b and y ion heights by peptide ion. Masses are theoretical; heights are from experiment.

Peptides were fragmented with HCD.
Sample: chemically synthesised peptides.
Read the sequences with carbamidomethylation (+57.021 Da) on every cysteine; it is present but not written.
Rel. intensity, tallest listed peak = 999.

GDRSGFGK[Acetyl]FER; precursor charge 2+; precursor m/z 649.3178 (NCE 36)
173.056,140 "b2"
175.119,879 "y1"
304.162,70 "y2"
329.157,150 "b3"
416.189,90 "b4"
424.206,30 "b8^2"
451.230,130 "y3"
563.294,999 "y9^2"
620.279,80 "b6"
621.336,80 "y4"
677.300,110 "b7"
678.357,350 "y5"
825.425,170 "y6"
847.406,310 "b8"
882.447,410 "y7"
969.479,599 "y8"
994.474,110 "b9"
1123.517,140 "b10"

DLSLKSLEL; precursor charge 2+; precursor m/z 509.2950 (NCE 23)
132.102,512 "y1"
229.118,560 "b2"
261.145,61 "y2"
316.150,134 "b3"
395.239,24 "y7^2"
429.234,24 "b4"
443.748,61 "b8^2"
451.781,12 "y8^2"
461.261,12 "y4"
557.329,12 "b5"
589.356,158 "y5"
644.361,37 "b6"
702.440,171 "y6"
757.445,110 "b7"
789.472,999 "y7"
886.488,439 "b8"

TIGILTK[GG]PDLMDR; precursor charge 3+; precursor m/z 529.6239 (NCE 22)
175.119,10 "y1"
215.139,250 "b2"
272.160,60 "b3"
373.679,130 "y6^2"
385.245,80 "b4"
421.186,30 "y3"
421.261,20 "b7^2"
494.748,60 "y7^2"
498.329,20 "b5"
534.270,30 "y4"
545.271,150 "y8^2"
601.814,290 "y9^2"
649.297,20 "y5"
658.356,50 "y10^2"
686.866,999 "y11^2"
743.408,20 "y12^2"
746.350,380 "y6"
841.514,30 "b7"
988.488,30 "y7"
1089.536,30 "y8"
1202.620,10 "y9"

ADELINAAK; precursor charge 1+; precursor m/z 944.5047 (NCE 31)
147.113,50 "y1"
187.071,190 "b2"
218.150,90 "y2"
289.187,250 "y3"
316.114,829 "b3"
403.230,889 "y4"
429.198,999 "b4"
516.314,330 "y5"
542.282,220 "b5"
629.398,120 "y6"
656.325,130 "b6"
727.362,350 "b7"
758.441,170 "y7"
798.399,60 "b8"

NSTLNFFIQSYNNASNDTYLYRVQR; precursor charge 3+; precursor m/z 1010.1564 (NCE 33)
175.119,304 "y1"
202.082,489 "b2"
303.130,195 "b3"
303.178,87 "y2"
402.246,109 "y3"
416.214,54 "b4"
549.806,261 "y8^2"
677.325,98 "b6"
707.857,76 "y11^2"
743.376,98 "y12^2"
800.397,98 "y13^2"
824.394,33 "b7"
834.494,43 "y6"
857.419,195 "y14^2"
938.950,239 "y15^2"
982.466,652 "y16^2"
1046.496,749 "y17^2"
1098.605,543 "y8"
1103.038,739 "y18^2"
1176.572,999 "y19^2"
1250.106,445 "y20^2"
1307.128,554 "y21^2"
1363.670,217 "y22^2"
1414.194,109 "y23^2"
1414.707,174 "y11"

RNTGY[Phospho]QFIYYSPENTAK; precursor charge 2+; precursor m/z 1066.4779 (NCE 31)
147.113,170 "y1"
218.150,210 "y2"
271.151,150 "b2"
319.198,260 "y3"
372.199,70 "b3"
429.220,30 "b4"
433.241,340 "y4"
530.734,70 "b8^2"
562.283,50 "y5"
612.266,70 "b9^2"
659.336,999 "y6"
672.250,70 "b5"
746.368,669 "y7"
800.309,160 "b6"
909.431,330 "y8"
947.377,260 "b7"
957.907,30 "b15^2"
1060.461,869 "b8"
1072.495,529 "y9"
1185.579,60 "y10"
1223.525,539 "b9"
1332.647,50 "y11"
1386.588,609 "b10"
1473.620,240 "b11"
1699.715,90 "b13"
1813.758,30 "b14"

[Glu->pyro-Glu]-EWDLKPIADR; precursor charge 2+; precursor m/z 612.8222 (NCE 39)
175.119,490 "y1"
286.164,60 "y5^2"
290.146,30 "y2"
298.119,210 "b2"
350.211,40 "y6^2"
361.183,80 "y3"
413.146,180 "b3"
474.267,50 "y4"
571.320,999 "y5"
699.415,120 "y6"
812.499,30 "y7"
927.526,20 "y8"

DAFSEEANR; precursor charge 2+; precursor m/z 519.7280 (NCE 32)
175.119,60 "y1"
187.071,160 "b2"
289.162,40 "y2"
334.140,50 "b3"
360.199,130 "y3"
421.172,20 "b4"
426.696,20 "y7^2"
489.242,250 "y4"
618.284,360 "y5"
705.316,999 "y6"
852.385,280 "y7"

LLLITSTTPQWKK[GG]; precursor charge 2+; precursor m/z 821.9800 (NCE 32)
227.175,999 "b2"
261.156,130 "y1"
340.259,599 "b3"
389.251,370 "y2"
453.344,50 "b4"
554.391,40 "b5"
575.330,290 "y3"
703.389,30 "y4"
800.441,799 "y5"
901.489,200 "y6"
1002.537,160 "y7"
1089.569,300 "y8"
1190.616,639 "y9"
1303.700,170 "y10"
1416.785,100 "y11"